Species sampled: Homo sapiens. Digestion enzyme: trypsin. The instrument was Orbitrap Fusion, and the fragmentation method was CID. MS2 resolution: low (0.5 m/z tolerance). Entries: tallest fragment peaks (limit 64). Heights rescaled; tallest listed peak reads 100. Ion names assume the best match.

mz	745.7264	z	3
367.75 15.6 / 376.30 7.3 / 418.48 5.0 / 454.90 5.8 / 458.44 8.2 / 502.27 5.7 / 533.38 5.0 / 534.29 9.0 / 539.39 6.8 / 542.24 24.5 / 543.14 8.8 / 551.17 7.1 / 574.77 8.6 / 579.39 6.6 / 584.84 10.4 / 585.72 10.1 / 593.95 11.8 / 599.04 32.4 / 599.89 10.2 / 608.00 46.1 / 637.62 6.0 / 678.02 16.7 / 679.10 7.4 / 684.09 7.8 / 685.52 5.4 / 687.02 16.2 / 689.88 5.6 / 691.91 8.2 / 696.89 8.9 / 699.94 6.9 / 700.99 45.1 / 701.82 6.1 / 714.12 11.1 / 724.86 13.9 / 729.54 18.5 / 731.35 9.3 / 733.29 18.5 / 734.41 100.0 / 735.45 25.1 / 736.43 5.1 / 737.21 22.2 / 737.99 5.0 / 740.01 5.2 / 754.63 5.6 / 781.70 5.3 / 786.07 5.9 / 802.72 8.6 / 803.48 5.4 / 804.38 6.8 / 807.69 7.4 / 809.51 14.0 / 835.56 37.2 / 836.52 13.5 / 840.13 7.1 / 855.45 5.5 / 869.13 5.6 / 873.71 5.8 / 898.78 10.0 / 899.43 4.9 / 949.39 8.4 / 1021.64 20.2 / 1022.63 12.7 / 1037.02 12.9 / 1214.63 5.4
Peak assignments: 376.30: y(1) +K[TMT6plex], 637.62: y(3) +FN, 734.41: y(4) +P, 367.75: y(4)^2, 835.56: y(5) +T, 418.48: y(5)^2, 1021.64: y(6) +W, 458.44: b(2) +[TMT6plex]-LD, 1214.63: b(9), 608.00: b(9)^2, 700.99: b(10)^2 +W, 873.71: b(13)^2 +TPF, 599.04: b(9)-H2O^2, 691.91: b(10)-H2O^2, 740.01: precursor-H2O^3, 836.52: y(5) 13C, 1022.63: y(6) 13C
ID: [TMT6plex]-LDGHTSC[Carbamidomethyl]TLWTPFNK[TMT6plex] (confidence 99%)
Modifications: a TMT 6/10/11-plex tag on the N-terminus, carbamidomethylation on C7 and a TMT 6/10/11-plex tag on K15
Theoretical neutral mass: 2234.1560 Da
Precursor error: +0.6 ppm
Matched intensity: 45%
Backbone bonds with an ion: 7 of 14
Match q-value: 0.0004
Neutral mass: 2234.157 Da